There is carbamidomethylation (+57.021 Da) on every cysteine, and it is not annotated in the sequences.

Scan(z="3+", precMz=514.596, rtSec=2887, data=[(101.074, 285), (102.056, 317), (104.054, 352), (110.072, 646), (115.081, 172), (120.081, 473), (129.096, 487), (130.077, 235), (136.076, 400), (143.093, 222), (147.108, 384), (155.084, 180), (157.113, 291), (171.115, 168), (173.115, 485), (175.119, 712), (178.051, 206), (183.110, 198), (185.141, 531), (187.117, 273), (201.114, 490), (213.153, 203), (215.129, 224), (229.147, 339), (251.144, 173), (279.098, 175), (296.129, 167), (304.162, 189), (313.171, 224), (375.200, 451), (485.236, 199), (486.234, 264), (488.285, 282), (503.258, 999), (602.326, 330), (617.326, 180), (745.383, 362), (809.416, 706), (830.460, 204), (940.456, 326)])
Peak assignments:
y1 +R 175.12
y2 +E 304.16
y3 +A 375.20
y4 +Q 503.26
y5 +V 602.33
b8 809.42
b9 +M 940.46
y4-NH3 486.23
E immonium 102.06
M immonium 104.05
H immonium 110.07
Proposed peptides:
#1 VILHSGSDMVQAER - probable
Modified residues: none | Elemental formula: C64H108N20O22S | Backbone bonds with an ion: 6 of 13 | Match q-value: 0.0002 | Order taken from the database: V1-D8

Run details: The sample was taken from Homo sapiens. Conditions of this sample: material: saliva. The digestion used trypsin. MS/MS acquired on Q Exactive.